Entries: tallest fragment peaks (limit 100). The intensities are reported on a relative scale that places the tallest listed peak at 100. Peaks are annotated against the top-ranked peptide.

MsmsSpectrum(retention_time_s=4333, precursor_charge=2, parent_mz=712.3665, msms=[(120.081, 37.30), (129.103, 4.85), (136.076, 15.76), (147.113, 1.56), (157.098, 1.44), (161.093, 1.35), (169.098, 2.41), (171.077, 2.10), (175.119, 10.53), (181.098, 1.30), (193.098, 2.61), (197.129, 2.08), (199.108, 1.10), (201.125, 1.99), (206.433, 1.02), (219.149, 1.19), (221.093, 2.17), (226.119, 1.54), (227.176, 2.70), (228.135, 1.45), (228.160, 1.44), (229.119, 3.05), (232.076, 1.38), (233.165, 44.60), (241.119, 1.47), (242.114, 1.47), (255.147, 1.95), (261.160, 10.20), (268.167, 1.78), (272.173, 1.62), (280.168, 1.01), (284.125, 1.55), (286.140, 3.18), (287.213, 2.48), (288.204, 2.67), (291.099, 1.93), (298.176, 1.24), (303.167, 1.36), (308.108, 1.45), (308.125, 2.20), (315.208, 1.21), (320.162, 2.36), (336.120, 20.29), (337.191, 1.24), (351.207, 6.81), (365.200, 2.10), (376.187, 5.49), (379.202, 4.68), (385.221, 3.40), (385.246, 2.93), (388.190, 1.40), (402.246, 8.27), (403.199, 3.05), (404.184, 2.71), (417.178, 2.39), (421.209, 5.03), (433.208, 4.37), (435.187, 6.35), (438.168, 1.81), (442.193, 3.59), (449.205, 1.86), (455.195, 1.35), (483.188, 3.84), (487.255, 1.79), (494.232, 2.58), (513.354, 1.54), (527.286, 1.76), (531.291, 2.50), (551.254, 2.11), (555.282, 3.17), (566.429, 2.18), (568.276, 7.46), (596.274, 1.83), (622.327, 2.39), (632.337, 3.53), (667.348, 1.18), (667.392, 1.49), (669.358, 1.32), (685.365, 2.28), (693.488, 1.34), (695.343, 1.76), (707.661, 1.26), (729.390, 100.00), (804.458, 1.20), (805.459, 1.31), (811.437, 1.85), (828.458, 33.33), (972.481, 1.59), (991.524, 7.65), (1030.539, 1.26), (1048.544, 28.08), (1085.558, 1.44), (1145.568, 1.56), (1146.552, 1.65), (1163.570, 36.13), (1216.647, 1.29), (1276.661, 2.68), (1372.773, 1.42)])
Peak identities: 120.081 [F immonium] | 136.076 [Y immonium] | 175.119 [y1] | 181.098 [PT-H2O internal] | 193.098 [GY-CO internal] | 197.129 [VP internal] | 199.108 [PT internal] | 201.125 [LD-CO internal] | 221.093 [GY internal] | 228.135 [NL internal] | 229.119 [LD internal] | 233.165 [a2] | 261.160 [b2] | 280.168 [VPT-H2O internal] | 286.140 [LDG internal] | 288.204 [y2] | 298.176 [VPT internal] | 320.162 [GYV internal] | 336.120 [DGY internal] | 365.200 [y6²⁺] | 376.187 [b3] | 385.221 [y3-NH3] | 402.246 [y3] | 433.208 [b4] | 435.187 [DGYV internal] | 442.193 [PTEN internal] | 449.205 [LDGY internal] | 487.255 [y8-H2O²⁺] | 531.291 [y4] | 555.282 [PTENL internal] | 568.276 [a5] | 596.274 [b5] | 632.337 [y5] | 667.348 [a6] | 695.343 [b6] | 729.390 [y6] | 811.437 [y7-NH3] | 828.458 [y7] | 991.524 [y8] | 1030.539 [y9-H2O] | 1048.544 [y9] | 1145.568 [y10-H2O] | 1146.552 [y10-NH3] | 1163.570 [y10] | 1276.661 [y11]
Candidate: FLDGYVPTENLR, probability 0.99
Molecular formula: C65H98N16O20 | Calculated mass: 1422.7143 Da | Cleavages seen: 11 of 11 | Protein match: ATP-binding cassette sub-family E member 1 (ABCE1, P61221) | Organism: Homo sapiens | Measured neutral mass: 1422.718 Da | Order not fixed by the main ion series: none

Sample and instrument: This one is from Homo sapiens. Sample conditions: clinical group: histologically normal; time: fetal; material: liver; extract: basic reversed-phase peptide fractionation; method: basic reversed-phase fractionation, LTQ Orbitrap Elite; fraction: 17. Fragmentation | HCD.